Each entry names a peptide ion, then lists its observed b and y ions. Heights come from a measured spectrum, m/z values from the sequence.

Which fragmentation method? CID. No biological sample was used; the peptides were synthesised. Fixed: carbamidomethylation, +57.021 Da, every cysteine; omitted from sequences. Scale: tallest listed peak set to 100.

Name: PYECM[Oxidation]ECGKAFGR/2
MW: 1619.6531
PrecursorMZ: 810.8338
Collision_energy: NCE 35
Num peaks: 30
232.1404 12 y2
261.1234 17 b2
318.1848 1 y6(2+)
379.2088 56 y3
390.1660 34 b3
398.2001 4 y7(2+)
450.2459 100 y4
536.2391 6 y9(2+)
550.1966 21 b4
578.3409 18 y5
586.2145 3 b9(2+)
616.2545 45 y10(2+)
635.3624 56 y6
680.7758 80 y11(2+)
695.2672 12 b11(2+)
697.2320 16 b5
762.3074 80 y12(2+)
795.3930 91 y7
826.2746 14 b6
924.4356 53 y8
986.3052 12 b7
1043.3267 3 b8
1071.4711 34 y9
1171.4216 51 b9
1231.5017 47 y10
1242.4587 28 b10
1360.5443 22 y11
1389.5272 23 b11
1446.5487 7 b12
1523.6075 2 y12

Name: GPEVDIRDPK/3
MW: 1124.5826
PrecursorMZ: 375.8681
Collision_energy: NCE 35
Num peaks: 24
147.1128 5 y1
155.0815 5 b2
180.0999 1 y3(2+)
244.1656 55 y2
258.1505 1 y4(2+)
284.1241 6 b3
314.6925 59 y5(2+)
359.1925 4 y3
372.2060 1 y6(2+)
383.1925 4 b4
384.2060 1 b7(2+)
421.7402 6 y7(2+)
441.7194 100 b8(2+)
486.2614 14 y8(2+)
490.2458 6 b9(2+)
498.2195 24 b5
515.2936 1 y4
534.7878 2 y9(2+)
611.3035 1 b6
628.3777 1 y5
743.4046 1 y6
767.4046 1 b7
842.4730 1 y7
882.4316 1 b8

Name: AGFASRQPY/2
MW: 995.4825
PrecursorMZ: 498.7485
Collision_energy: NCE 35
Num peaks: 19
182.0812 8 y1
276.1343 16 b3
279.1339 87 y2
282.1505 1 y4(2+)
347.1714 14 b4
359.6852 4 b7(2+)
361.1850 3 y6(2+)
407.1925 9 y3
408.2116 20 b8(2+)
434.7192 32 y7(2+)
463.2299 6 y8(2+)
563.2936 14 y4
590.3045 12 b6
650.3256 48 y5
718.3631 100 b7
721.3628 28 y6
815.4158 6 b8
868.4312 1 y7
925.4526 1 y8

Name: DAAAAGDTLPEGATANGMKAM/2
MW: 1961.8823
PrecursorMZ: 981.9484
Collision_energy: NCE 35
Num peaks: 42
329.1456 1 b4
349.1904 2 y3
400.1827 4 b5
457.2041 3 b6
476.2230 1 y10(2+)
480.2309 2 y4
537.2524 4 y5
572.2311 3 b7
589.2706 1 y12(2+)
651.2953 7 y6
673.2787 8 b8
696.3365 1 y14(2+)
722.3324 6 y7
753.8500 1 y15(2+)
782.3607 2 y16(2+)
786.3629 28 b9
817.8793 7 y17(2+)
823.3801 11 y8
853.3978 7 y18(2+)
883.4156 1 b10
888.9164 6 y19(2+)
894.4172 3 y9
907.4229 31 b20(2+)
924.4349 14 y20(2+)
951.4387 10 y10
1012.4582 3 b11
1069.4796 1 b12
1080.4812 1 y11
1140.5167 5 b13
1177.5341 100 y12
1241.5645 3 b14
1290.6180 10 y13
1312.6016 4 b15
1391.6658 6 y14
1426.6445 3 b16
1483.6659 1 b17
1506.6927 3 y15
1563.7141 8 y16
1614.7064 5 b18
1634.7512 3 y17
1705.7883 1 y18
1776.8254 1 y19

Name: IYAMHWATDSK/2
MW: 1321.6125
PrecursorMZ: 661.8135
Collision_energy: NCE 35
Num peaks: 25
234.1448 41 y2
261.1319 7 y5(2+)
277.1547 19 b2
348.1918 23 b3
349.1718 7 y3
354.1716 3 y6(2+)
450.2195 12 y4
479.2323 7 b4
487.7313 7 b8(2+)
488.2213 10 y8(2+)
521.2566 24 y5
523.7398 70 y9(2+)
545.2448 14 b9(2+)
605.2715 48 y10(2+)
616.2912 65 b5
707.3359 46 y6
802.3705 17 b6
844.3948 86 y7
873.4076 35 b7
974.4553 11 b8
975.4353 32 y8
1046.4724 70 y9
1089.4822 100 b9
1176.5143 18 b10
1209.5358 6 y10

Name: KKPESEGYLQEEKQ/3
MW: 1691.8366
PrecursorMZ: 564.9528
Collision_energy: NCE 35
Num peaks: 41
202.6106 1 y3(2+)
242.1499 2 b4(2+)
257.1972 2 b2
267.1319 1 y4(2+)
275.1714 5 y2
331.1612 4 y5(2+)
350.1872 3 b6(2+)
354.2500 1 b3
378.6980 1 b7(2+)
387.7032 8 y6(2+)
404.2140 8 y3
460.2296 15 b8(2+)
469.2349 2 y7(2+)
483.2926 3 b4
497.7456 3 y8(2+)
516.7717 32 b9(2+)
533.2566 23 y4
562.2669 1 y9(2+)
570.3246 1 b5
580.8010 26 b10(2+)
605.7830 1 y10(2+)
645.3223 25 b11(2+)
661.3151 27 y5
670.3043 1 y11(2+)
699.3672 5 b6
709.8436 29 b12(2+)
718.8306 14 y12(2+)
756.3887 5 b7
773.8910 100 b13(2+)
774.3992 100 y6
782.8781 7 y13(2+)
919.4520 8 b8
937.4625 1 y7
994.4840 2 y8
1032.5360 4 b9
1123.5266 1 y9
1160.5946 1 b10
1210.5586 1 y10
1289.6372 1 b11
1339.6012 1 y11
1418.6798 1 b12

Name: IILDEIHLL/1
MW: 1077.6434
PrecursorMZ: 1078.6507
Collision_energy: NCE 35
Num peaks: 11
382.2449 8 y3
455.2864 1 b4
495.3289 3 y4
584.3290 5 b5
624.3715 3 y5
697.4131 5 b6
739.3985 1 y6
834.4720 45 b7
852.4825 3 y7
947.5560 100 b8
965.5666 6 y8

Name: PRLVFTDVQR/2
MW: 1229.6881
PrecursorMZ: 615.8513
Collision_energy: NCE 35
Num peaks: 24
175.1190 3 y1
254.1611 8 b2
303.1775 2 y2
307.1947 1 b5(2+)
357.7185 2 b6(2+)
367.2452 4 b3
383.1981 1 y6(2+)
402.2459 82 y3
415.2320 3 b7(2+)
464.7662 1 b8(2+)
466.3136 4 b4
489.2744 1 y8(2+)
517.2729 3 y4
528.7955 1 b9(2+)
567.3250 4 y9(2+)
618.3206 1 y5
714.4297 2 b6
765.3890 12 y6
829.4567 100 b7
864.4574 9 y7
928.5251 8 b8
977.5414 24 y8
1056.5836 12 b9
1133.6426 1 y9